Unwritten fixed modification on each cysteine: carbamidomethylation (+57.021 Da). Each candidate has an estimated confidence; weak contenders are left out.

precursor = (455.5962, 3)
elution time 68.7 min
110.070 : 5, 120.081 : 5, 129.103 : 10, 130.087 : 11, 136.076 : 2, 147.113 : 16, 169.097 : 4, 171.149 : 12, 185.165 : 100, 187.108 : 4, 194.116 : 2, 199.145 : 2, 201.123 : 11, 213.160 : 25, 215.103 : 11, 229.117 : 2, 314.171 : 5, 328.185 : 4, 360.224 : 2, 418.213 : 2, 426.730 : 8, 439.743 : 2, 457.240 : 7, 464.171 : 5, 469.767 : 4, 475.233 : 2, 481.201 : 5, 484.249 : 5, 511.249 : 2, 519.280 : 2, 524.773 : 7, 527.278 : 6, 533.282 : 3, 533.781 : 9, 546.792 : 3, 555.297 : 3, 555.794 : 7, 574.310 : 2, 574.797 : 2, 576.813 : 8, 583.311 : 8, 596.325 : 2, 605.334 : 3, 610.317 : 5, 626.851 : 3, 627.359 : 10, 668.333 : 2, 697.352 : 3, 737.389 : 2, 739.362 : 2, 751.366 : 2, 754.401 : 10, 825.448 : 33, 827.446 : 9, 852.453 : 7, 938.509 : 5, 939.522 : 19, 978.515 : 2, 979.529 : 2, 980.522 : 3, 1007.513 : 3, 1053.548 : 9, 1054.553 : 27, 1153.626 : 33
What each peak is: none made
Proposed sequence: no confident match
Measured neutral mass: 1363.767 Da

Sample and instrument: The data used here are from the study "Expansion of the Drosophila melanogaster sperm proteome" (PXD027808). This sample is of Drosophila melanogaster origin. The sample: strain: w1118; material: sperm from seminal vesicles; time: 7 days old; medium: cornmeal medium. The digestion used trypsin. Which instrument? Q Exactive.